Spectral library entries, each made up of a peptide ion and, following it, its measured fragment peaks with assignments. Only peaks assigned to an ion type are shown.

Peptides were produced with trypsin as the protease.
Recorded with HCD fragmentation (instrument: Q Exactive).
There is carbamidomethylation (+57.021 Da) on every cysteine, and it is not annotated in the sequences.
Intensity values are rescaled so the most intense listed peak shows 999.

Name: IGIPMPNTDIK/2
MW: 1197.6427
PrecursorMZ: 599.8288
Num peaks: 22
129.1018 213 y1-H2O+
130.0858 125 y1-NH3+
143.1172 96 a2+
147.1121 215 y1+
153.1013 541 b2-H2O+
171.1118 300 b2+
201.1047 573 int PM-CO
212.1016 144 int PN
229.0994 237 int PM
260.1955 237 y2+
295.1411 54 int PNT-H2O
313.1492 99 int PNT
344.1858 87 y6++
428.1753 423 int PNTD
458.2325 143 y8++
541.2582 120 int PNTDI
656.2667 84 int PMPNTD
669.3490 64 y6-H2O+
670.3397 68 y6-NH3+
687.3635 999 y6+
818.4011 130 y7+
915.4583 501 y8+
Conf.: almost certain, 99%

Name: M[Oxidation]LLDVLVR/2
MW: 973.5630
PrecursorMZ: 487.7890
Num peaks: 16
158.0925 120 y1-NH3+
175.1186 540 y1+
197.1280 153 b2-CH4SO+
215.1025 50 int DV
233.1313 999 a2+
257.1595 101 y2-NH3+
261.1264 270 b2+
274.1870 108 y2+
310.2113 100 b3-CH4SO+
328.1857 129 int LDV
374.2095 142 b3+
387.2715 161 y3+
455.7874 83 p-CH4SO++
601.3643 525 y5+
714.4478 615 y6+
827.5318 118 y7+
Conf.: almost certain, 99%

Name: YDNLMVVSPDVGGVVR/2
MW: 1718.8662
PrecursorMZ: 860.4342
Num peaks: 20
104.0530 132 imm M
136.0751 861 imm Y
175.1181 201 y1+
200.1388 220 int NL-CO
228.1331 169 int NL
230.0762 197 int DN
251.1004 137 a2+
279.0968 430 b2+
343.1592 273 int DNL
359.1720 159 int NLM
393.1387 638 b3+
478.2257 187 a4+
506.2203 248 b4+
586.3660 701 y6+
637.2614 156 b5+
798.4432 701 y8+
885.4736 640 y9+
984.5390 999 y10+
1083.6069 540 y11+
1214.6537 402 y12+
Conf.: almost certain, 99%